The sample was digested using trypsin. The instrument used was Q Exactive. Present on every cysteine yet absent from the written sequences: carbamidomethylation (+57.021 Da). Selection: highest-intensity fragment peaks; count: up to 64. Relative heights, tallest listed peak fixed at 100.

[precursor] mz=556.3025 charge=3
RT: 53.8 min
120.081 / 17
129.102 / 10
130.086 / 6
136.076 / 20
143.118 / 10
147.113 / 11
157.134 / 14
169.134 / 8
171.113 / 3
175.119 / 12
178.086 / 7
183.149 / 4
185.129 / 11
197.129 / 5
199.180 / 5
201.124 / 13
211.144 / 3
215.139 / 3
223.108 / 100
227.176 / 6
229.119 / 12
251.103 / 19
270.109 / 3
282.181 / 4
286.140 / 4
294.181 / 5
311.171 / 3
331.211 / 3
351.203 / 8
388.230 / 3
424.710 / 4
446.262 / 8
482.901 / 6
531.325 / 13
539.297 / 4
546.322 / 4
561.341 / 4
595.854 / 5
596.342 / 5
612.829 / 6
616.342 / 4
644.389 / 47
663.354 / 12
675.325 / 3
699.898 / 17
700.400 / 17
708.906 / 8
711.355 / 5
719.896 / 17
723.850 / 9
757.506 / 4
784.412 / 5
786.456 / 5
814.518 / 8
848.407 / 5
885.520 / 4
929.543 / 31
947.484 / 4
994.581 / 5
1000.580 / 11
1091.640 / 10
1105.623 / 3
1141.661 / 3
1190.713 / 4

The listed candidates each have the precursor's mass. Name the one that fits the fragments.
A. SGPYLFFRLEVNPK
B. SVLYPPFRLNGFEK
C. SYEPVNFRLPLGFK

C; SYEPVNFRLPLGFK. The counts of b and y ions that match are 1 for A, 1 for B and 11 for C.

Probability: 99%
Peak annotations: {"a2": 223.108, "y11 2+": 644.389, "imm(Y)": 136.076, "b2": 251.103, "y12-NH3 2+": 700.400, "imm(F)": 120.081, "y12-H2O 2+": 699.898, "y1": 147.113, "y1-H2O": 129.102, "LG-CO internal": 143.118, "y9": 1091.640, "y12 2+": 708.906, "PV-CO internal": 169.134, "y3": 351.203, "y1-NH3": 130.086, "PV internal": 197.129, "y10 2+": 595.854, "y2": 294.181, "y9 2+": 546.322, "y5": 561.341, "LP-CO internal": 183.149, "y10": 1190.713, "PVN internal": 311.171, "LP internal": 211.144, "LG internal": 171.113}